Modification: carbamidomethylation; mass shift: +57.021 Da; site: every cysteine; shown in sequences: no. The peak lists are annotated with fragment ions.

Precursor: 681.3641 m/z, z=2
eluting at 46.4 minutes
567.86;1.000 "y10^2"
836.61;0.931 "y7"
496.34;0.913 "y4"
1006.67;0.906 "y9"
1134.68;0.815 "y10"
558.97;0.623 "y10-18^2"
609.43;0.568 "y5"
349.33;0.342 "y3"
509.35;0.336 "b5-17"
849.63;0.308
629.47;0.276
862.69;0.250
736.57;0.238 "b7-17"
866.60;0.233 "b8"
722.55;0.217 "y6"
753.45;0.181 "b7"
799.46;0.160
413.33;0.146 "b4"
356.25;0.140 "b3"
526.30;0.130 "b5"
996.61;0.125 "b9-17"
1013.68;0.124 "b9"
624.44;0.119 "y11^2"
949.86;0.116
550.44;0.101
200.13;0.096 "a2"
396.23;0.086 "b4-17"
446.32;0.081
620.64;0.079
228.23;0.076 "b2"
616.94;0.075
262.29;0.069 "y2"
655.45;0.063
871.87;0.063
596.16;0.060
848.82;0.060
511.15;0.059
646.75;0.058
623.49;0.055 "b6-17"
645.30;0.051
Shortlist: {"NIQGINLLFSSR": "99%"}
Modified residues: none; Formula: C60H100N18O18; Explained intensity: 82%; Backbone bonds with an ion: 10 of 11; Precursor neutral mass: 1360.714 Da; Peptide ends: one end was not made by the enzyme; Order taken from the database: S11-R12

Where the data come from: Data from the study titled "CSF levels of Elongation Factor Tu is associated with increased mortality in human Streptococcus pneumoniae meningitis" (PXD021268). Sample source (organism): Homo sapiens. The sample: material: cerebrospinal fluid; clinical group: pneumococcal meningitis; time: hospital admission, before antibiotics. Protease for the digest: trypsin. Instrument and fragmentation method: LTQ Orbitrap, CID. MS2 resolution: low (0.5 m/z tolerance).